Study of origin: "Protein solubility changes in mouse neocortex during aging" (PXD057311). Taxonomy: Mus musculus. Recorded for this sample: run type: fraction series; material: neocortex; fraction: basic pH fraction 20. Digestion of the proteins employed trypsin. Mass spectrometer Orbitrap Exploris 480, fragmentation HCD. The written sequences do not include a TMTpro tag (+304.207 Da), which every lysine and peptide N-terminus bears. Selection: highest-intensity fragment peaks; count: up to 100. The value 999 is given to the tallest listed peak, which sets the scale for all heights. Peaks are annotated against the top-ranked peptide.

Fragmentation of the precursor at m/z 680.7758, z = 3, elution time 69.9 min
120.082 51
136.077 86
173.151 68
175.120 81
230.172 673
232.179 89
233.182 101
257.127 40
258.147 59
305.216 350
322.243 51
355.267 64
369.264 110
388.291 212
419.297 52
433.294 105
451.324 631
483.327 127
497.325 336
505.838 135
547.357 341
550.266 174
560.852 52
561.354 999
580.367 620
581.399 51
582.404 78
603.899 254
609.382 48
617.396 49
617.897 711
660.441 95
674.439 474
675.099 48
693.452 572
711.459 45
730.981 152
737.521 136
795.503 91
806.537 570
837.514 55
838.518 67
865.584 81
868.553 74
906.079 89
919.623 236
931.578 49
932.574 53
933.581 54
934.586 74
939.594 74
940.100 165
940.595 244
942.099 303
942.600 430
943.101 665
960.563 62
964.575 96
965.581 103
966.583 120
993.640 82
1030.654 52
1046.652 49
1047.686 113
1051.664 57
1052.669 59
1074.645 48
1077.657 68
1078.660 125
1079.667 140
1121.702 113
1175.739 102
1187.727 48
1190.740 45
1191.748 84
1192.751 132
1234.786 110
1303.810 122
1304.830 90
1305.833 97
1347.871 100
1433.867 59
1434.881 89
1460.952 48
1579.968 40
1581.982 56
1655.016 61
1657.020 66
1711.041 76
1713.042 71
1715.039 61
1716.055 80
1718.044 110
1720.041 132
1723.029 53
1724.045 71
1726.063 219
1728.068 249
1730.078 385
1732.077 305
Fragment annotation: 257.127 QQ internal, 305.216 cleaved tag, 369.264 b1(2+), 433.294 b2(2+), 451.324 y1, 497.325 b3(2+), 561.354 b4(2+), 580.367 y2, 609.382 b5-NH3(2+), 617.897 b5(2+), 674.439 b6(2+), 675.099 precursor-NH3(3+), 693.452 y3, 730.981 b7(2+), 737.521 b1, 795.503 b8(2+), 806.537 y4, 865.584 b2, 919.623 y5, 993.640 b3, 1030.654 y6-NH3, 1047.686 y6, 1121.702 b4, 1175.739 y7, 1234.786 b5, 1303.810 y8, 1347.871 b6, 1460.952 b7
Match: KQQQILLEK
Confidence: very high, 99%
PTMs: only the fixed ones | Precursor mass error: +6.4 ppm | Backbone bonds with an ion: 8 of 8 | Organism: Mus musculus | Neutral mass: 2039.306 Da | Residues the ladder does not order: none